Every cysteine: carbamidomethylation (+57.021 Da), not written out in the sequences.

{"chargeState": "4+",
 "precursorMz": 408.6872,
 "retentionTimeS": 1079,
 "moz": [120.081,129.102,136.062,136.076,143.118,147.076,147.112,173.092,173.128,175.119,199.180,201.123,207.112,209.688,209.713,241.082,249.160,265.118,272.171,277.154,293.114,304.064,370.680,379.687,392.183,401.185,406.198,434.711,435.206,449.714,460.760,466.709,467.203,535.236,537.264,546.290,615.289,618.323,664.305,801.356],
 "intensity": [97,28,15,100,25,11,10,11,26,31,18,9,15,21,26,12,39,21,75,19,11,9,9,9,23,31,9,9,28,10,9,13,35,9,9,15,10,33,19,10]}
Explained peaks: {"immonium Y": 136.076, "immonium F": 120.081, "y2": 272.171, "a2": 249.160, "y7-NH3++": 467.203, "y1": 175.119, "internal-YE-CO": 265.118, "b2": 277.154, "y4": 546.290, "y7-H2O++": 466.709, "internal-YE": 293.114, "b3": 406.198, "b4": 535.236}
Shortlist: {"LYEEFQEM(ox)HHPR": "confident"}
PTMs: oxidation on M8
Elemental formula: C72H102N20O22S
Monoisotopic mass: 1630.7198 Da
Precursor mass error: -0.1 ppm
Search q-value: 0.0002
Organism: Toxoplasma gondii

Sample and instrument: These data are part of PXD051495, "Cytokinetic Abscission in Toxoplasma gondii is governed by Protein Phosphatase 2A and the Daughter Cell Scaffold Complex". Sampled organism(s): Toxoplasma gondii. For digestion, trypsin was used. Spectrometer: Q Exactive HF.